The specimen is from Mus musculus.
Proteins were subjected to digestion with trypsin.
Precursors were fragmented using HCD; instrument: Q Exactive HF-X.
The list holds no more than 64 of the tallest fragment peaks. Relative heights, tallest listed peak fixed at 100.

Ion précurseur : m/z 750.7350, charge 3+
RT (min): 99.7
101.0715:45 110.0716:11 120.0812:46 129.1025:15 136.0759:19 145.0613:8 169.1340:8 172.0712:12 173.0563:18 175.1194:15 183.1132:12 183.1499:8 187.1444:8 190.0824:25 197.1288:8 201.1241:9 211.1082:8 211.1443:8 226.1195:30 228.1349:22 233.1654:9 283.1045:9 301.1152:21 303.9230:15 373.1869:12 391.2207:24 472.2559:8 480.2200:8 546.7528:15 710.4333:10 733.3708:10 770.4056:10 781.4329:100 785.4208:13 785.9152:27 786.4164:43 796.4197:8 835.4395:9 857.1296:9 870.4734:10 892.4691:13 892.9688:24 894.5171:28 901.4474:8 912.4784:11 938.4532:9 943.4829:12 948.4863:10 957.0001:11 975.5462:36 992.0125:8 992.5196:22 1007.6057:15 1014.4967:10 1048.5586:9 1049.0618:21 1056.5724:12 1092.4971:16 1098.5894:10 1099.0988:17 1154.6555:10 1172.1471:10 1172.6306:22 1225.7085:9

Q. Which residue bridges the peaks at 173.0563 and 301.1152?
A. With a residue mass of 128.0586, glutamine (Q) matches the gap of 128.0589.

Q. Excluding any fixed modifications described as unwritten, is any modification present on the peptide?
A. No, there is none to report.

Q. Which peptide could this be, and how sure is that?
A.
#1 DGQPLSLGQEAFLLPGTHTLR - very strong, 99%

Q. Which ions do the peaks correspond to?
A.
101.0715	imm. Q
110.0716	imm. H
120.0812	imm. F
145.0613	a2
173.0563	b2
175.1194	y1
283.1045	b3-H2O
301.1152	b3
391.2207	y7²⁺
781.4329	y7
870.4734	y16²⁺
894.5171	y8
975.5462	y18²⁺
1007.6057	y9
1225.7085	y11

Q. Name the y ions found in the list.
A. y1, y7, y8, y9, y11, y16 and y18.

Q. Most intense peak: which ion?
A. m/z 781.4329 is assigned as y7, that is, the last 7 residues (PGTHTLR), charge 1+.

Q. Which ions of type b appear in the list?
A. b2 and b3.

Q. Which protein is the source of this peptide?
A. Hemicentin-2 (Hmcn2, A2AJ76), residues 3008 to 3028.